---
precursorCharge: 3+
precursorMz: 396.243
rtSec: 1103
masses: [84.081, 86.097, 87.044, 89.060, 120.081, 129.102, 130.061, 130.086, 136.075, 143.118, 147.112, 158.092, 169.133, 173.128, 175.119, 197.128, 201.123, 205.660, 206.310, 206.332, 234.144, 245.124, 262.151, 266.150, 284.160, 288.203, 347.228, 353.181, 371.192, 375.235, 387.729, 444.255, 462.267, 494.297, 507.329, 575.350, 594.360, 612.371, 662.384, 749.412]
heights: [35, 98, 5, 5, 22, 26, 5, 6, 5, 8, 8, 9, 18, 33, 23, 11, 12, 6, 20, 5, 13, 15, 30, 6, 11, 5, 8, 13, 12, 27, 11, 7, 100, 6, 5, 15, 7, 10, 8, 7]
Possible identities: {"KLPVSSLSISR": 0.99}
Bonds covered: 7 of 10; Protein: Small ribosomal subunit protein mS27 (Mrps27, Q8BK72); Residues: 64-74; Species: Mus musculus; Measured neutral mass: 1185.707 Da; Order not fixed by the main ion series: K1-V4
Peak assignments: 462.267 [y4]; 86.097 [immonium L/I]; 84.081 [immonium K-NH3]; 173.128 [internal SL-CO]; 262.151 [y2]; 375.235 [y3]; 175.119 [y1]; 169.133 [internal PV-CO]; 245.124 [y2-NH3]; 575.350 [y5]; 201.123 [internal SL]; 371.192 [internal PVSS]; 284.160 [internal PVS]; 197.128 [internal PV]; 612.371 [b6]; 158.092 [y1-NH3]; 662.384 [y6]; 594.360 [b6-H2O]; 444.255 [y4-H2O]; 749.412 [y7]; 266.150 [internal PVS-H2O]; 507.329 [b5-H2O]

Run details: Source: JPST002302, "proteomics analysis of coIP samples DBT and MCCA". organism=Mus musculus. The sample: treatment: IgG control pull-down. Proteolysis: trypsin. The measurements used Q Exactive as the mass spectrometer and HCD for fragmentation.